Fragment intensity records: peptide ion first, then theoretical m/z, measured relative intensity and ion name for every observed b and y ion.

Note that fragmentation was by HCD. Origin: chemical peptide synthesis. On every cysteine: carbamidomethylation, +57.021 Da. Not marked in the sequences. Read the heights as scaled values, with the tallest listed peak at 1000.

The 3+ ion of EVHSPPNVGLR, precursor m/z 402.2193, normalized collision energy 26
1) mz: 345.224; y: 1000; annotation: y3
2) mz: 444.293; y: 370; annotation: y4
3) mz: 761.358; y: 290; annotation: b7
4) mz: 558.336; y: 190; annotation: y5
5) mz: 288.203; y: 160; annotation: y2
6) mz: 550.262; y: 110; annotation: b5
7) mz: 175.119; y: 90; annotation: y1
8) mz: 324.161; y: 90; annotation: b6++
9) mz: 453.209; y: 90; annotation: b4
10) mz: 275.635; y: 60; annotation: b5++
11) mz: 381.182; y: 60; annotation: b7++
12) mz: 222.650; y: 40; annotation: y4++
13) mz: 328.198; y: 40; annotation: y6++
14) mz: 655.389; y: 40; annotation: y6
15) mz: 366.177; y: 30; annotation: b3
16) mz: 376.724; y: 20; annotation: y7++

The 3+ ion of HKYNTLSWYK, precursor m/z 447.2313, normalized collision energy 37
1) mz: 310.176; y: 1000; annotation: y2
2) mz: 583.287; y: 500; annotation: y4
3) mz: 147.113; y: 440; annotation: y1
4) mz: 266.161; y: 280; annotation: b2
5) mz: 496.255; y: 160; annotation: y3
6) mz: 429.224; y: 140; annotation: b3
7) mz: 543.267; y: 100; annotation: b4
8) mz: 696.372; y: 100; annotation: y5
9) mz: 644.315; y: 60; annotation: b5
10) mz: 272.137; y: 40; annotation: b4++
11) mz: 322.661; y: 30; annotation: b5++
12) mz: 215.116; y: 20; annotation: b3++
13) mz: 348.689; y: 20; annotation: y5++
14) mz: 797.419; y: 20; annotation: y6
15) mz: 844.431; y: 20; annotation: b7
16) mz: 757.399; y: 10; annotation: b6

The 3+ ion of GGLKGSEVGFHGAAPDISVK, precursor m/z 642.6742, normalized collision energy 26
1) mz: 785.897; y: 1000; annotation: y16++
2) mz: 740.863; y: 885; annotation: b16++
3) mz: 857.473; y: 769; annotation: y9
4) mz: 535.275; y: 615; annotation: b11++
5) mz: 446.297; y: 539; annotation: y4
6) mz: 634.823; y: 539; annotation: b14++
7) mz: 497.769; y: 500; annotation: y10++
8) mz: 147.113; y: 423; annotation: y1
9) mz: 932.484; y: 385; annotation: b10
10) mz: 649.349; y: 308; annotation: y13++
11) mz: 849.944; y: 308; annotation: y17++
12) mz: 563.786; y: 269; annotation: b12++
13) mz: 840.921; y: 269; annotation: b18++
14) mz: 599.304; y: 231; annotation: b13++
15) mz: 599.814; y: 192; annotation: y12++
16) mz: 629.325; y: 192; annotation: b7
17) mz: 658.377; y: 192; annotation: y6
18) mz: 729.414; y: 192; annotation: y7
19) mz: 757.386; y: 192; annotation: y15++
20) mz: 797.405; y: 192; annotation: b17++
21) mz: 246.181; y: 154; annotation: y2
22) mz: 333.213; y: 154; annotation: y3
23) mz: 785.415; y: 154; annotation: b9
24) mz: 228.134; y: 77; annotation: b3
25) mz: 890.455; y: 77; annotation: b19++
26) mz: 994.532; y: 77; annotation: y10
27) mz: 356.229; y: 38; annotation: b4
28) mz: 728.394; y: 38; annotation: b8
29) mz: 800.451; y: 38; annotation: y8

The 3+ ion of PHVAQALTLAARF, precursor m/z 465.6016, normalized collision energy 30
1) mz: 464.262; y: 1000; annotation: y4
2) mz: 678.393; y: 880; annotation: y6
3) mz: 604.320; y: 780; annotation: b6
4) mz: 577.346; y: 580; annotation: y5
5) mz: 235.119; y: 320; annotation: b2
6) mz: 393.224; y: 270; annotation: y3
7) mz: 533.283; y: 250; annotation: b5
8) mz: 717.404; y: 150; annotation: b7
9) mz: 267.145; y: 140; annotation: b5++
10) mz: 409.730; y: 140; annotation: b8++
11) mz: 302.664; y: 120; annotation: b6++
12) mz: 405.224; y: 100; annotation: b4
13) mz: 334.187; y: 90; annotation: b3
14) mz: 818.452; y: 90; annotation: b8
15) mz: 289.176; y: 60; annotation: y5++
16) mz: 791.477; y: 60; annotation: y7
17) mz: 322.187; y: 30; annotation: y2
18) mz: 166.086; y: 20; annotation: y1
19) mz: 339.700; y: 20; annotation: y6++
20) mz: 359.206; y: 20; annotation: b7++
21) mz: 862.515; y: 20; annotation: y8